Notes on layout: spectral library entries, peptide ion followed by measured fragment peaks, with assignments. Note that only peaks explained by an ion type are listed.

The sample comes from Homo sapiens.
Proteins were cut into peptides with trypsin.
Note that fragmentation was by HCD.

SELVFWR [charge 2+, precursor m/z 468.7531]
217.083=1000 = b2; 720.423=962 = y5;
508.270=854 = y3; 607.339=658 = y4;
189.088=634 = a2; 175.120=297 = y1;
330.168=196 = b3; 344.173=190 = y2-NH3;
185.166=184 = int. LV-CO; 361.201=153 = y2;
491.245=99 = y3-NH3; 334.157=90 = int. FW;
306.163=67 = int. FW-CO; 158.093=63 = y1-NH3;
120.081=59 = imm. F; 213.161=48 = int. LV;
199.073=32 = b2-H2O; 159.093=31 = imm. W;
831.453=25 = y6-H2O; 312.156=18 = b3-H2O;
360.234=14 = int. LVF
Conf.: 0.99

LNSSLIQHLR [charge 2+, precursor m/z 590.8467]
953.553=1000 = y8; 666.406=601 = y5;
553.320=585 = y4; 779.490=414 = y6;
228.134=397 = b2; 866.523=387 = y7;
425.262=266 = y3; 175.119=233 = y1;
477.281=208 = y8²⁺; 534.299=205 = y9²⁺;
1067.587=192 = y9; 110.072=180 = imm. H;
582.329=176 = precursor-NH3²⁺; 288.203=165 = y2;
211.108=159 = b2-NH3; 581.836=139 = precursor-H2O²⁺;
202.083=73 = int. NS; 402.198=72 = b4;
384.188=67 = b4-H2O; 200.140=66 = a2;
315.168=56 = b3; 515.282=52 = b5;
385.172=49 = b4-NH3; 434.267=47 = y7²⁺ iso1;
525.298=46 = y9-H2O²⁺; 433.763=45 = y7²⁺
Conf.: 0.99

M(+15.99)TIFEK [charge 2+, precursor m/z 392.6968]
423.222=1000 = y3; 536.306=613 = y4;
276.154=347 = y2; 147.112=337 = y1;
258.144=308 = y2-H2O; 197.128=263 = int. TI-H2O;
130.086=193 = y1-NH3; 129.102=183 = y1-H2O;
120.080=171 = imm. F; 637.354=145 = y5;
249.089=125 = b2; 277.118=107 = int. FE;
360.697=99 = precursor-CH4SO²⁺; 310.175=90 = y5-H2O²⁺;
384.185=77 = precursor-NH3²⁺; 268.656=76 = y4²⁺;
221.095=69 = a2; 362.173=66 = b3;
383.693=66 = precursor-H2O²⁺; 233.164=51 = int. IF-CO;
215.139=50 = int. TI; 261.160=49 = int. IF;
619.341=49 = y5-H2O
Conf.: 0.99

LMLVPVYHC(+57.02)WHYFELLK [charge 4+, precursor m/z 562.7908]
169.134=1000 = int. VP-CO; 217.137=721 = a2;
896.439=330 = y13²⁺; 598.296=328 = y13³⁺ iso1;
245.132=327 = b2; 597.962=273 = y13³⁺;
798.376=254 = y11²⁺; 185.165=233 = int. LV-CO;
197.129=175 = int. VP; 812.455=146 = y6;
716.848=140 = y10²⁺; 847.915=114 = y12²⁺;
1295.624=107 = y9; 301.130=100 = int. YH;
1135.591=94 = y8; 949.512=79 = y7;
649.389=76 = y5; 260.197=74 = y2;
213.160=62 = int. LV; 1432.694=54 = y10;
273.135=51 = int. YH-CO; 373.282=51 = y3;
502.323=48 = y4; 360.192=32 = int. PVY
Conf.: 0.99

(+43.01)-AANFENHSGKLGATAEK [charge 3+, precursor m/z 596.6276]
129.102=1000 = y1-H2O; 186.087=763 = b2;
576.299=739 = y6; 147.113=634 = y1;
130.086=473 = y1-NH3; 961.532=450 = y10;
689.384=386 = y7; 802.397=352 = y15²⁺ iso1;
745.376=330 = y14²⁺ iso1; 801.899=326 = y15²⁺;
744.874=322 = y14²⁺; 347.193=309 = y3;
598.313=297 = y12-NH3²⁺; 448.241=293 = y4;
258.146=284 = y2-H2O; 606.819=274 = y12²⁺;
874.503=270 = y9; 276.155=252 = y2;
549.800=242 = y11²⁺; 671.343=241 = y13²⁺;
662.832=227 = y13-NH3²⁺; 793.386=216 = y15-NH3²⁺;
837.417=184 = y16²⁺; 252.109=177 = int. NH;
662.335=155 = y13-H2O²⁺; 828.902=153 = y16-NH3²⁺;
173.092=146 = int. AT; 300.130=144 = b3
Conf.: 0.99